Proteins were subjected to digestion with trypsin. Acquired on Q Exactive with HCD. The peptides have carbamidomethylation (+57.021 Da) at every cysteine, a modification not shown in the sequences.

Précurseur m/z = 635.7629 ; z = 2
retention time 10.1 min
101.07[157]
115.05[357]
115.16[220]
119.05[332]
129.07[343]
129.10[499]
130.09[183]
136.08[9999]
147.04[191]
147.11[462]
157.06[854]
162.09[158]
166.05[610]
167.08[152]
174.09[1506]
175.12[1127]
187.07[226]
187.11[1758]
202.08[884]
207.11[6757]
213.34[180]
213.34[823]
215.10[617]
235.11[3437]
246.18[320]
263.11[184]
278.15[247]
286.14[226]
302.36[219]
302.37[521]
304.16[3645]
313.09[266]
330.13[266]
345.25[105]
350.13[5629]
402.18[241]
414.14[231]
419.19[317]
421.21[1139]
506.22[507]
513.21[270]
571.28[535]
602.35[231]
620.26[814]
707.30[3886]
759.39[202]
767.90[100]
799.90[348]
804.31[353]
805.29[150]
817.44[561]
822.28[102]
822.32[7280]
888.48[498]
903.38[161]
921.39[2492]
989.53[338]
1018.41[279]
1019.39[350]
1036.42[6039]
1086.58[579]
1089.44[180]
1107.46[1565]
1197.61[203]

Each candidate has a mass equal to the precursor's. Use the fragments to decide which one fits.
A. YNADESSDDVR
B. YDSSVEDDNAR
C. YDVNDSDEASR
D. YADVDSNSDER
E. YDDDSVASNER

Answer: D
b and y ions matched to peaks: 2 for A, 2 for B, 2 for C, 12 for D and 3 for E.

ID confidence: 0.99
Ion assignments:
ion	m/z
immonium Y	136.08
internal SN-CO	174.09
y1	175.12
internal AD	187.07
internal DV-CO	187.11
internal SN	202.08
a2	207.11
internal DV	215.10
b2	235.11
internal ADV	286.14
y2	304.16
internal DVD	330.13
b3	350.13
y3	419.19
y4	506.22
y5	620.26
y6	707.30
y7-H2O	804.31
y7-NH3	805.29
y7	822.32
y8-H2O	903.38
y8	921.39
y9-H2O	1018.41
y9-NH3	1019.39
y9	1036.42
y10-H2O	1089.44
y10	1107.46